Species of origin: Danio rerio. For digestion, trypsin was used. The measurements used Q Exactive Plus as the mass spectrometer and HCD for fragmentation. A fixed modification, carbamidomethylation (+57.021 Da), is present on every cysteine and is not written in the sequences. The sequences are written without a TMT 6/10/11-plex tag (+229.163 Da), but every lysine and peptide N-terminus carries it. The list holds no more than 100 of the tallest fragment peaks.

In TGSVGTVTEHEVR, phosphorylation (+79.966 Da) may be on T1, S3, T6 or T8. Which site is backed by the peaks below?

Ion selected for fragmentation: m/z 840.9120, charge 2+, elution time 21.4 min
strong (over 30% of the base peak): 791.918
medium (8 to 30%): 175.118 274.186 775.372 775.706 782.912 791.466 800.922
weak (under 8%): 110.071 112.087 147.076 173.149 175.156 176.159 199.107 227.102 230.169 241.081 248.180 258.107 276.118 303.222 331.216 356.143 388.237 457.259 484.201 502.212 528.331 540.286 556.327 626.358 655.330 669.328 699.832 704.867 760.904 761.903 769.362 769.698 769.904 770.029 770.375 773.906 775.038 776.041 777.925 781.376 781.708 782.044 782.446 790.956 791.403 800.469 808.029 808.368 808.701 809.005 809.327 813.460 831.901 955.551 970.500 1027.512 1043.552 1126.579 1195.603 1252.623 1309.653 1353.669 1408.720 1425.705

Checked against b1+ at 331.216 and b2+ at 388.237: S3 fits, no fit for T1. Evidence: y9+ at 1027.512 and y10+ at 1126.579. Fits S3. Does not fit T6. Supporting ion data: y6+ at 770.375, y9+ at 1027.512 and y10+ at 1126.579. Fit: S3, not T8. Modification site S3, peptide TGS[Phospho]VGTVTEHEVR.

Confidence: high
Ions assigned: 110.071 immonium H, 112.087 immonium R-NH3, 175.118 y1+, 230.169 cleaved tag, 274.186 y2+, 303.222 a1+, 331.216 b1+, 388.237 b2+, 457.259 b3-H3PO4+, 540.286 y4+, 556.327 b4-H3PO4+, 655.330 b11-H3PO4++, 669.328 y5+, 704.867 b12-H3PO4++, 770.375 y6+, 791.918 p-H3PO4++, 813.460 b7-H3PO4+, 831.901 p-H2O++, 1027.512 y9+, 1043.552 b9-H3PO4+, 1126.579 y10+, 1195.603 y11-H3PO4+, 1252.623 y12-H3PO4+, 1309.653 b11-H3PO4+, 1408.720 b12-H3PO4+